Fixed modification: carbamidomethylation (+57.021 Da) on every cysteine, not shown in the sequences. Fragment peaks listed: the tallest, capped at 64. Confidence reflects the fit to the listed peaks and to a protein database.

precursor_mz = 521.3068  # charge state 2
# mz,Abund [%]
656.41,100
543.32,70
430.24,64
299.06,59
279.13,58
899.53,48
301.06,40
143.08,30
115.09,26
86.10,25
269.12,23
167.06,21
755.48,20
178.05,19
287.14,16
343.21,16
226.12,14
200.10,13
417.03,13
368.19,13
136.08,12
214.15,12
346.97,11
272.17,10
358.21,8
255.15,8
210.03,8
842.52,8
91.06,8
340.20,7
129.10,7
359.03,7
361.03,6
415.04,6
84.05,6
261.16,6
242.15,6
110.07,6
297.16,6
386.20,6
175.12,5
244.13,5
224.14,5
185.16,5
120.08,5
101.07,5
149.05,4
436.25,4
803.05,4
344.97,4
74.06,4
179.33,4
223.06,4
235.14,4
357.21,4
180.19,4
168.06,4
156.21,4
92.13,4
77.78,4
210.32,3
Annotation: 175.12 is y1 | 272.17 is y2 | 343.21 is y3 | 430.24 is y4 | 543.32 is y5 | 656.41 is y6 | 755.48 is y7 | 842.52 is y8 | 899.53 is y9 | 143.08 is b2 | 200.10 is b3 | 287.14 is b4 | 386.20 is b5 | 255.15 is y2-NH3 | 269.12 is b4-H2O | 368.19 is b5-H2O | 115.09 is a2 | 358.21 is a5 | 226.12 is internal-GSV-H2O | 244.13 is internal-GSV | 357.21 is internal-GSVL | 86.10 is imm. L/I
Candidates:
* AAGSVLISAPR, probability 99%
Formula: C45H80N14O14
Matched intensity: 57%
Bonds covered: 9 of 10

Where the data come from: Affinity-purification mass spectrometry was used to map physical interactions between 26 SARS-CoV-2 proteins, used as baits, and human host proteins in cultured human cells, to find druggable host factors. Tagged SARS-CoV-2 proteins expressed in human cells, affinity purified with interacting host proteins, digested and analysed by LC-MS/MS on a Q Exactive Plus; results processed with MaxQuant. The protease here was trypsin. The peptides were measured on Q Exactive Plus.